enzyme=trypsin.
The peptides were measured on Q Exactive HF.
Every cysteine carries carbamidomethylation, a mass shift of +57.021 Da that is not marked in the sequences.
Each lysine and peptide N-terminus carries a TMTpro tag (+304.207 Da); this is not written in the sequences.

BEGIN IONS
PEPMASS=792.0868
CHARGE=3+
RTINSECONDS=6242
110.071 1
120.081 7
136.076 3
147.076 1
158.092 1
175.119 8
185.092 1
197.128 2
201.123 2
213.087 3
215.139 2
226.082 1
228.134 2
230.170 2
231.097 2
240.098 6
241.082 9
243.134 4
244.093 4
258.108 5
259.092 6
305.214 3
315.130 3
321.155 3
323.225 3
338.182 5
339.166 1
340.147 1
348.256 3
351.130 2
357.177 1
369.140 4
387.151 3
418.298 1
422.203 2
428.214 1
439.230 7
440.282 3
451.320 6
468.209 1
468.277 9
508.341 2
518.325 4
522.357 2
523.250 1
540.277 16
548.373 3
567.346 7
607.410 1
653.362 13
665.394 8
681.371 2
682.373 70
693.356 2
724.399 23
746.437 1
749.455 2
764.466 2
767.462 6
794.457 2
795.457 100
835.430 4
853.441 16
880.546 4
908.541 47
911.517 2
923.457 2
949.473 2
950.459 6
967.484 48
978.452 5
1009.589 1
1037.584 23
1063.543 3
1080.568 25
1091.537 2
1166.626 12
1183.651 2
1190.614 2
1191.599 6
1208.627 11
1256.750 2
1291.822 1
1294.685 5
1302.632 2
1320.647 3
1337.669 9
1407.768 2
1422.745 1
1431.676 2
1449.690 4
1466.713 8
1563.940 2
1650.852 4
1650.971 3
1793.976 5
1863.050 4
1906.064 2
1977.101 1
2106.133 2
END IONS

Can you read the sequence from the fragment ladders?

The precursor has m/z 792.0868 and charge 3+, which gives a neutral mass of 2373.239 Da.

Reading the y ions from the C-terminus, with water plus a proton (19.018) as the start:
y1 175.119: +156.101 = R
y2 338.182: +163.063 = Y
y3 439.230: +101.048 = T
y4 540.277: +101.047 = T
y5 653.362: +113.085 = L/I
y6 724.399: +71.037 = A
y7 853.441: +129.042 = E
y8 967.484: +114.043 = N
y9 1080.568: +113.084 = L/I
y10 1208.627: +128.059 = Q
y11 1337.669: +129.042 = E
y12 1466.713: +129.044 = E
Intact peptide (MH+) less the final y ion: 907.53 = an unassigned stretch

Start at 1.007 (a proton) and follow the b series from the N-terminus:
b1 468.277: +467.270 = Y with the terminal +304.21
b2 567.346: +99.069 = V
b3 682.373: +115.027 = D
b4 795.457: +113.084 = L/I
b5 908.541: +113.084 = L/I
b6 1037.584: +129.043 = E
b7 1166.626: +129.042 = E
b8 1294.685: +128.059 = Q
b9 1407.768: +113.083 = L/I
b11 1650.852: +243.084 = a gap consistent with D + Q, or E + N, or G + W

YVDLIEEQLNEALTTYR, calculated mass 2373.239 Da, is the peptide that was matched. These steps cannot tell L from I.

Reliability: secure
Fragment matches: y1+ = 175.119, y2+ = 338.182, y3+ = 439.230, y4+ = 540.277, y5+ = 653.362, y6+ = 724.399, y7+ = 853.441, y8+ = 967.484, y9+ = 1080.568, y10+ = 1208.627, y11+ = 1337.669, y12+ = 1466.713, b1+ = 468.277, b2+ = 567.346, b3+ = 682.373, b4+ = 795.457, b5+ = 908.541, b6+ = 1037.584, b7+ = 1166.626, b8+ = 1294.685, b9+ = 1407.768, b11+ = 1650.852, y1-NH3+ = 158.092, y2-NH3+ = 321.155, y3-NH3+ = 422.203, y4-NH3+ = 523.250, y7-H2O+ = 835.430, y8-H2O+ = 949.473, y8-NH3+ = 950.459, y9-NH3+ = 1063.543, y10-H2O+ = 1190.614, y10-NH3+ = 1191.599, y11-NH3+ = 1320.647, y12-NH3+ = 1449.690, a1+ = 440.282, a4+ = 767.462, a5+ = 880.546, a6+ = 1009.589, int(LT-H2O) = 197.128, int(LT) = 215.139, int(NE-H2O) = 226.082, int(LN) = 228.134, int(EE-CO) = 231.097, int(EQ-H2O) = 240.098, int(EE-H2O) = 241.082, int(IE) = 243.134, int(NE) = 244.093, int(EQ) = 258.108, int(EE) = 259.092, int(NEA) = 315.130, int(LNE-H2O) = 339.166, int(LNE) = 357.177, int(EEQ-H2O) = 369.140, int(EEQ) = 387.151, int(LNEA) = 428.214, imm. Y = 136.076, cleaved tag = 305.214